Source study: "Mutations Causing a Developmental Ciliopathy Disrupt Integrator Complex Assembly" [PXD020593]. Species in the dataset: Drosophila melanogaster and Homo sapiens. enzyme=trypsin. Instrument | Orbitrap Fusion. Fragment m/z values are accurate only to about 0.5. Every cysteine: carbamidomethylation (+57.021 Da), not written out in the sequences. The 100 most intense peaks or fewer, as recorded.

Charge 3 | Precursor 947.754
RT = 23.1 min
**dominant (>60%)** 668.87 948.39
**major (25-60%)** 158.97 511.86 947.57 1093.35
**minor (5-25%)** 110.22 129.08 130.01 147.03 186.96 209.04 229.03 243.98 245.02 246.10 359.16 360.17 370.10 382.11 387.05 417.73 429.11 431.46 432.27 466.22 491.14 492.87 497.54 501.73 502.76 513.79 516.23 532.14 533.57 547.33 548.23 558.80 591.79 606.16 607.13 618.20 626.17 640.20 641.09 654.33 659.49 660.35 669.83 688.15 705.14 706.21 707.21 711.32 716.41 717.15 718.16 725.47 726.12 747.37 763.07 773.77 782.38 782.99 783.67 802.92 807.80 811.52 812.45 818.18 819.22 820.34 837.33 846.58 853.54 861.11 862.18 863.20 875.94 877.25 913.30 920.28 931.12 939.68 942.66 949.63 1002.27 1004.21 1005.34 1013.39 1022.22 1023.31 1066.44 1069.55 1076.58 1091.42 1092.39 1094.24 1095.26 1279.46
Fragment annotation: [(147.03, "y1"), (246.10, "y2"), (360.17, "y3"), (491.14, "y4"), (606.16, "y5"), (705.14, "y6"), (818.18, "y7"), (1091.42, "y10"), (209.04, "b2"), (763.07, "b8"), (382.11, "b8(2+)"), (862.18, "b9"), (1022.22, "b10"), (511.86, "b10(2+)"), (1093.35, "b11"), (547.33, "b11(2+)"), (1279.46, "b12"), (640.20, "b12(2+)"), (668.87, "b13(2+)"), (725.47, "b14(2+)"), (782.99, "b15(2+)"), (811.52, "b16(2+)"), (875.94, "b17(2+)"), (129.08, "y1-H2O"), (130.01, "y1-NH3"), (229.03, "y2-NH3"), (716.41, "b14-H2O(2+)"), (1004.21, "y9 or b10-H2O"), (158.97, "Imm-W"), (607.13, "y5 iso1"), (819.22, "y7 iso1"), (1092.39, "y10 iso1"), (1094.24, "b11 iso1")]
Sequence: HASHTGDGVCAWGIDGESGEIVDMNVK, confident, 99%
Mods: only the fixed ones | Molecular formula: C118H181N35O43S2 | Calculated monoisotopic mass: 2840.2494 Da | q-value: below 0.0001 | Measured neutral mass: 2840.240 Da